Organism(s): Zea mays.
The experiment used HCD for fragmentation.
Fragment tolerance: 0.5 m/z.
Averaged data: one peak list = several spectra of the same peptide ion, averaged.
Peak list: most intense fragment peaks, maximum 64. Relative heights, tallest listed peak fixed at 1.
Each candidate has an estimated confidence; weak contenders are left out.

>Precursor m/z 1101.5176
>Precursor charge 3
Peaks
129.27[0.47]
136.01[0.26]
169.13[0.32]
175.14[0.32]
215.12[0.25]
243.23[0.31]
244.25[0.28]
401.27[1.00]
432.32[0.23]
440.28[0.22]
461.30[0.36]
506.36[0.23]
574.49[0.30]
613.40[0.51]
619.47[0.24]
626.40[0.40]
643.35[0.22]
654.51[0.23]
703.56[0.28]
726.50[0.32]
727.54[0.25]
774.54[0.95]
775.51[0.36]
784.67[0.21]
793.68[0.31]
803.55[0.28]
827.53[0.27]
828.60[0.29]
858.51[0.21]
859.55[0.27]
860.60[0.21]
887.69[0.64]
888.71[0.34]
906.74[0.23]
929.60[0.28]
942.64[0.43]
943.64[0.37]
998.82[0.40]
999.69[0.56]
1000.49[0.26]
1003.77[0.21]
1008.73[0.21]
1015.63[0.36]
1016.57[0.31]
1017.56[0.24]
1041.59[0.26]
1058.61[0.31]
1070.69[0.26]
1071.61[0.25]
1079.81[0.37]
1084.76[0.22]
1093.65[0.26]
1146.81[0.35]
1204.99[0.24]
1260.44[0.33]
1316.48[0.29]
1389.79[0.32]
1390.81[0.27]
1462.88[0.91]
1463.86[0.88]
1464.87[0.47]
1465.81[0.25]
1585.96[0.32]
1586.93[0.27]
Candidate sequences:
1) IEETQAWSSSHSWSTPVENMQIAEISAAGR | 99%
Mods: none
Theoretical neutral mass: 3301.5310 Da
Backbone bonds with an ion: 13 of 29
Annotated peaks:
- y1, 175.14
- y5, 461.30
- y6, 574.49
- y7, 703.56
- y8, 774.54
- y10, 1015.63
- y11, 1146.81
- y12, 1260.44
- y13, 1389.79
- y15, 1585.96
- y15++, 793.68
- y24++, 1316.48
- b2, 243.23
- b7, 858.51
- b15++, 859.55
- y15-H2O++, 784.67
- b6-H2O, 654.51
- y2-NH3 or a2, 215.12
- y9 or y17++, 887.69
- y8 isotope, 775.51
- y13 isotope, 1390.81
- y15 isotope, 1586.93